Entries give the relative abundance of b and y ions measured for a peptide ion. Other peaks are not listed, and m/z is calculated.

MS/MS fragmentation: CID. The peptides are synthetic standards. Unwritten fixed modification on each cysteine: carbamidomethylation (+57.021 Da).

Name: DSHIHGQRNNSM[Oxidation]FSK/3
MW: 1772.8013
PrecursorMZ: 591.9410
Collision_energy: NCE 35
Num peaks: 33
191.110 1 y3++
203.066 1 b2
227.108 1 b4++
234.145 3 y2
308.144 1 y5++
324.148 1 b6++
340.125 22 b3
381.213 2 y3
422.187 1 y7++
453.209 16 b4
466.228 5 b8++
500.237 4 y8++
523.250 4 b9++
528.249 4 y4
564.267 2 y9++
580.271 49 b10++
592.777 2 y10++
615.281 2 y5
623.787 1 b11++
647.290 2 b6
661.307 100 y11++
697.305 4 b12++
717.849 53 y12++
729.324 2 y6
770.839 5 b13++
775.348 2 b7
786.378 7 y13++
814.355 13 b14++
843.367 2 y7
931.449 1 b8
999.468 1 y8
1127.526 1 y9
1184.548 1 y10

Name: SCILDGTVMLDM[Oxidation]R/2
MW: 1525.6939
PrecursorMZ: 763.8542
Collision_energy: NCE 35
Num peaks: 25
248.070 7 b2
322.154 25 y2
361.154 26 b3
437.181 41 y3
441.215 2 y7++
474.238 16 b4
527.239 2 y9++
550.265 60 y4
589.265 27 b5
640.323 12 y11++
646.286 10 b6
681.306 100 y5
720.338 12 y12++
747.334 38 b7
780.374 41 y6
846.403 28 b8
881.422 17 y7
938.443 65 y8
977.443 39 b9
1053.470 64 y9
1090.527 25 b10
1166.554 34 y10
1205.554 15 b11
1279.638 14 y11
1352.589 5 b12

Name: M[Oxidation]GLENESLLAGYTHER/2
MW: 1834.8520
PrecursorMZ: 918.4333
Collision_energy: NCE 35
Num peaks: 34
304.162 3 y2
318.148 5 b3
441.220 9 y3
447.191 6 b4
530.283 1 y9++
542.268 31 y4
561.234 2 b5
573.799 3 y10++
638.320 5 y11++
690.276 10 b6
695.341 4 y12++
705.331 19 y5
762.353 100 y6
777.308 4 b7
816.405 8 y14++
831.377 3 b15++
833.390 84 y7
844.916 6 y15++
890.392 12 b8
946.474 66 y8
1003.477 13 b9
1059.558 15 y9
1074.514 12 b10
1131.535 6 b11
1146.590 42 y10
1275.633 15 y11
1294.598 6 b12
1389.676 24 y12
1395.646 4 b13
1518.718 10 y13
1532.705 3 b14
1631.802 1 y14
1661.748 5 b15
1688.824 1 y15

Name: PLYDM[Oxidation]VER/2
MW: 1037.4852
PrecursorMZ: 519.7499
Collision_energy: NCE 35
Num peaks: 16
175.119 3 y1
211.144 21 b2
304.162 3 y2
333.150 1 y5++
374.207 7 b3
403.230 3 y3
414.681 3 y6++
471.223 4 y7++
489.234 20 b4
550.265 20 y4
636.270 1 b5
665.292 23 y5
735.338 2 b6
828.356 100 y6
864.381 5 b7
941.440 12 y7

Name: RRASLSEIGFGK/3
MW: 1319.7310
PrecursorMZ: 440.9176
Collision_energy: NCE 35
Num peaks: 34
147.113 6 y1
157.108 1 b2++
176.105 1 y3++
192.627 1 b3++
204.134 12 y2
236.143 2 b4++
261.158 2 y5++
292.685 2 b5++
313.210 1 b2
336.201 4 b6++
351.203 6 y3
369.195 1 y7++
384.247 1 b3
400.722 100 b7++
408.224 10 y4
425.737 2 y8++
457.264 8 b8++
469.253 1 y9++
471.279 1 b4
485.775 45 b9++
521.308 28 y5
559.309 56 b10++
584.363 1 b5
587.820 67 b11++
650.351 2 y6
671.395 1 b6
737.383 3 y7
800.437 1 b7
850.467 1 y8
913.521 1 b8
937.499 1 y9
970.543 2 b9
1008.536 1 y10
1117.611 1 b10

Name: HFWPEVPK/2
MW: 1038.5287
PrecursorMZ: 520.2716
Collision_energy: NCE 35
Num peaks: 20
147.113 1 y1
244.166 39 y2
284.637 1 b4++
285.135 66 b2
285.168 66 y5++
343.234 15 y3
349.158 1 b5++
378.208 1 y6++
398.692 1 b6++
447.219 1 b7++
451.742 2 y7++
471.214 20 b3
472.277 3 y4
568.267 1 b4
569.329 27 y5
697.309 18 b5
755.409 100 y6
796.378 68 b6
893.430 1 b7
902.477 40 y7

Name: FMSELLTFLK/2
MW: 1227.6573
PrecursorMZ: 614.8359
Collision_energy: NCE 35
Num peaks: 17
260.197 26 y2
279.116 14 b2
311.202 6 y5++
366.148 7 b3
407.265 13 y3
475.781 2 y8++
495.191 16 b4
508.313 32 y4
541.302 55 y9++
621.397 11 y5
721.359 9 b6
734.481 27 y6
863.524 16 y7
950.556 100 y8
969.475 13 b8
1081.596 34 y9
1082.559 16 b9

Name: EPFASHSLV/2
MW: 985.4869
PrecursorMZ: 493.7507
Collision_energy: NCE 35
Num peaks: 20
227.103 2 b2
228.134 1 y4++
231.170 9 y2
307.169 1 y6++
318.202 5 y3
374.171 1 b3
378.669 4 b7++
380.703 96 y7++
429.229 2 y8++
435.211 38 b8++
445.208 9 b4
455.261 22 y4
532.240 1 b5
542.293 100 y5
613.330 58 y6
669.299 3 b6
756.331 3 b7
760.399 21 y7
857.452 1 y8
869.415 9 b8

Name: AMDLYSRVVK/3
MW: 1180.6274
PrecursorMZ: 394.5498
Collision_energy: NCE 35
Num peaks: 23
147.113 1 y1
173.128 1 y3++
203.085 8 b2
246.181 1 y2
251.179 1 y4++
294.695 1 y5++
318.112 2 b3
345.250 1 y3
376.227 5 y6++
419.200 1 b7++
431.196 1 b4
432.769 9 y7++
468.734 1 b8++
490.282 100 y8++
501.351 1 y4
518.268 1 b9++
555.802 11 y9++
588.383 1 y5
594.259 1 b5
681.291 1 b6
751.446 1 y6
837.392 1 b7
936.461 1 b8

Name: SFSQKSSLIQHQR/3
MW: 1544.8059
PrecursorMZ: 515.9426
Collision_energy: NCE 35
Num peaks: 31
152.092 1 y2++
175.119 6 y1
220.622 1 y3++
235.108 9 b2
284.651 3 y4++
303.178 15 y2
322.140 3 b3
333.166 2 b6++
341.193 7 y5++
433.224 5 b8++
440.236 28 y3
441.251 8 y7++
450.198 3 b4
484.767 31 y8++
548.815 15 y9++
553.796 1 b10++
568.295 29 y4
612.844 8 y10++
622.325 8 b11++
656.360 100 y11++
665.325 5 b6
681.379 8 y5
686.354 6 b12++
752.357 3 b7
794.463 2 y6
865.441 11 b8
881.495 1 y7
968.527 2 y8
978.525 5 b9
1096.622 1 y9
1106.584 2 b10

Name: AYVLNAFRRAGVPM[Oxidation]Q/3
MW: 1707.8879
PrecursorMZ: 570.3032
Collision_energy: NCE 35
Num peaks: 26
235.108 4 b2
294.112 1 y2
334.176 2 b3
391.165 18 y3
447.260 1 b4
465.751 1 y8++
468.259 1 b8++
490.233 1 y4
539.285 1 y9++
546.309 1 b9++
547.254 1 y5
561.303 1 b5
574.803 1 y10++
581.828 1 b10++
610.338 1 b11++
631.825 4 y11++
632.340 4 b6
659.873 44 b12++
688.367 13 y12++
708.399 2 b13++
737.901 36 y13++
779.409 1 b7
781.917 100 b14++
819.433 1 y14++
935.510 1 b8
1148.599 1 y10

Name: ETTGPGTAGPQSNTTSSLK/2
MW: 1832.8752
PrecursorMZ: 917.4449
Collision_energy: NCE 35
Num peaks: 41
260.197 1 y2
332.145 1 b3
347.229 3 y3
389.167 1 b4
434.261 4 y4
483.249 1 y9++
486.219 1 b5
535.309 3 y5
543.241 1 b6
560.286 1 y11++
595.804 1 y12++
636.356 6 y6
644.289 3 b7
646.328 1 y13++
674.839 1 y14++
715.326 10 b8
723.365 54 y15++
750.399 7 y7
751.876 49 y16++
772.347 5 b9
802.400 43 y17++
837.431 13 y8
852.924 2 y18++
869.400 1 b10
965.490 1 y9
997.458 2 b11
1062.543 35 y10
1084.491 2 b12
1119.564 100 y11
1190.601 46 y12
1198.533 1 b13
1291.649 9 y13
1299.581 2 b14
1348.670 2 y14
1400.629 1 b15
1445.723 5 y15
1487.661 1 b16
1502.745 1 y16
1574.693 1 b17
1603.792 1 y17
1687.777 1 b18